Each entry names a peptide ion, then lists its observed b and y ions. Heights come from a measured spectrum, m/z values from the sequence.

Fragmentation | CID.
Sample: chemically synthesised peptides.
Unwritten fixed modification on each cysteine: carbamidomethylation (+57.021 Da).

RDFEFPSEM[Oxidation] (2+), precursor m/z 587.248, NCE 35
<peaks>
(295.0958 20) [y2]
(382.1279 20) [y3]
(419.2037 10) [b3]
(479.1806 959) [y4]
(548.2463 150) [b4]
(626.2490 140) [y5]
(695.3148 999) [b5]
(792.3675 30) [b6]
(879.3995 50) [b7]
(1008.4421 190) [b8]
</peaks>

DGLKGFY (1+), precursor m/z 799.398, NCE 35
<peaks>
(286.1397 50) [b3]
(414.2347 90) [b4]
(471.2562 160) [b5]
(514.2660 320) [y4]
(618.3246 999) [b6]
(627.3501 60) [y5]
(684.3715 639) [y6]
</peaks>

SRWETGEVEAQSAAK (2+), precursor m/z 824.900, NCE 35
<peaks>
(244.1404 50) [b2]
(289.1870 80) [y3]
(376.2191 250) [y4]
(402.2165 10) [y8^2+]
(423.6907 10) [b7^2+]
(430.2197 40) [b3]
(473.2249 20) [b8^2+]
(495.2485 10) [y10^2+]
(504.2776 70) [y5]
(537.7462 120) [b9^2+]
(559.2623 290) [b4]
(573.2647 100) [b10^2+]
(575.3148 470) [y6]
(610.2937 10) [y12^2+]
(637.2940 20) [b11^2+]
(660.3100 110) [b5]
(680.8101 90) [b12^2+]
(703.3333 20) [y13^2+]
(704.3574 280) [y7]
(716.3286 60) [b13^2+]
(717.3315 70) [b6]
(751.8472 60) [b14^2+]
(781.3839 80) [y14^2+]
(803.4258 549) [y8]
(846.3741 539) [b7]
(932.4683 50) [y9]
(945.4424 470) [b8]
(989.4898 180) [y10]
(1074.4851 999) [b9]
(1090.5375 360) [y11]
(1145.5222 410) [b10]
(1219.5801 60) [y12]
(1273.5808 480) [b11]
(1360.6128 160) [b12]
(1405.6594 190) [y13]
(1431.6499 440) [b13]
(1502.6870 500) [b14]
</peaks>

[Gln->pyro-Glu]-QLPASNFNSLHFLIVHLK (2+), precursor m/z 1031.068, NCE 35
<peaks>
(322.1761 50) [b3]
(393.2133 40) [b4]
(397.2558 180) [y3]
(480.2453 20) [b5]
(496.3242 250) [y4]
(560.3555 10) [y9^2+]
(594.2882 20) [b6]
(596.7909 10) [b11^2+]
(603.8715 10) [y10^2+]
(609.4083 160) [y5]
(660.8929 20) [y11^2+]
(670.3251 20) [b12^2+]
(722.4923 210) [y6]
(726.8671 30) [b13^2+]
(734.4272 60) [y12^2+]
(741.3566 170) [b7]
(783.4092 50) [b14^2+]
(791.4487 100) [y13^2+]
(832.9434 60) [b15^2+]
(834.9647 220) [y14^2+]
(855.3995 40) [b8]
(869.5607 280) [y7]
(870.4832 180) [y15^2+]
(901.4728 619) [b16^2+]
(919.0096 999) [y16^2+]
(942.4316 80) [b9]
(958.0149 400) [b17^2+]
(975.5516 30) [y17^2+]
(1006.6196 440) [y8]
(1119.7037 140) [y9]
(1192.5746 210) [b11]
(1206.7357 160) [y10]
(1320.7787 220) [y11]
(1339.6429 180) [b12]
(1452.7271 210) [b13]
(1467.8470 110) [y12]
(1565.8110 300) [b14]
(1581.8900 50) [y13]
(1664.8795 350) [b15]
(1668.9220 30) [y14]
(1739.9591 10) [y15]
(1801.9385 30) [b16]
</peaks>

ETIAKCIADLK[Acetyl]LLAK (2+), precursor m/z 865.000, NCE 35
<peaks>
(331.2340 60) [y3]
(344.1816 30) [b3]
(415.2187 60) [b4]
(444.3181 110) [y4]
(543.3137 30) [b5]
(593.8469 30) [y10^2+]
(614.4236 110) [y5]
(643.3447 70) [b11^2+]
(657.8943 150) [y11^2+]
(693.4129 190) [y12^2+]
(699.8867 100) [b12^2+]
(703.3444 90) [b6]
(727.5076 450) [y6]
(749.9549 140) [y13^2+]
(756.4287 30) [b13^2+]
(791.9473 30) [b14^2+]
(800.4788 170) [y14^2+]
(816.4284 120) [b7]
(842.5346 270) [y7]
(887.4655 60) [b8]
(913.5717 420) [y8]
(1002.4924 270) [b9]
(1026.6558 340) [y9]
(1115.5765 80) [b10]
(1186.6864 999) [y10]
(1285.6820 80) [b11]
(1314.7814 210) [y11]
(1385.8185 110) [y12]
(1398.7661 80) [b12]
(1511.8502 90) [b13]
(1582.8873 50) [b14]
</peaks>

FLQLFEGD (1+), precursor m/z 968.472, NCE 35
<peaks>
(320.1089 20) [y3]
(389.2183 250) [b3]
(467.1772 50) [y4]
(502.3024 230) [b4]
(580.2613 150) [y5]
(649.3708 539) [b5]
(708.3199 190) [y6]
(778.4134 999) [b6]
(835.4349 410) [b7]
</peaks>

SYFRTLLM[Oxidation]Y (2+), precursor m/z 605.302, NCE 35
<peaks>
(182.0812 50) [y1]
(251.1026 80) [b2]
(277.6397 140) [b4^2+]
(329.1166 939) [y2]
(398.1711 20) [b3]
(441.2476 40) [b7^2+]
(442.2006 280) [y3]
(480.2546 30) [y7^2+]
(514.7653 999) [b8^2+]
(554.2722 110) [b4]
(555.2847 60) [y4]
(655.3198 40) [b5]
(656.3324 80) [y5]
(768.4039 370) [b6]
(812.4335 70) [y6]
(881.4880 689) [b7]
(959.5019 270) [y7]
(1028.5233 240) [b8]
</peaks>

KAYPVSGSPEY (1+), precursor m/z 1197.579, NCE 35
<peaks>
(363.2027 10) [b3]
(408.1765 160) [y3]
(495.2086 50) [y4]
(559.3239 230) [b5]
(639.2620 80) [y6]
(646.3559 120) [b6]
(703.3774 110) [b7]
(790.4094 999) [b8]
(835.3832 899) [y8]
(887.4622 40) [b9]
(998.4465 619) [y9]
(1016.5048 460) [b10]
(1069.4836 70) [y10]
</peaks>

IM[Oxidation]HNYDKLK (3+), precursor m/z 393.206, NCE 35
<peaks>
(130.6021 90) [y2^2+]
(147.1128 110) [y1]
(194.6496 50) [y3^2+]
(199.5965 50) [b3^2+]
(252.1630 30) [y4^2+]
(256.6179 80) [b4^2+]
(260.1969 90) [y2]
(261.1267 90) [b2]
(333.6947 240) [y5^2+]
(338.1496 140) [b5^2+]
(388.2918 100) [y3]
(398.1856 40) [b3]
(459.7105 999) [b7^2+]
(503.3188 410) [y4]
(512.2286 150) [b4]
(516.2526 240) [b8^2+]
(532.7633 799) [y8^2+]
(666.3821 50) [y5]
(675.2919 10) [b5]
(780.4250 20) [y6]
(790.3188 30) [b6]
</peaks>

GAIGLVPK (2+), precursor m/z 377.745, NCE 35
<peaks>
(129.0659 90) [b2]
(147.1128 10) [y1]
(242.1499 200) [b3]
(244.1656 270) [y2]
(299.1714 60) [b4]
(313.7154 999) [y6^2+]
(343.2340 170) [y3]
(349.2340 20) [y7^2+]
(412.2554 140) [b5]
(456.3181 90) [y4]
(511.3239 270) [b6]
(513.3395 809) [y5]
(608.3766 20) [b7]
(626.4236 480) [y6]
</peaks>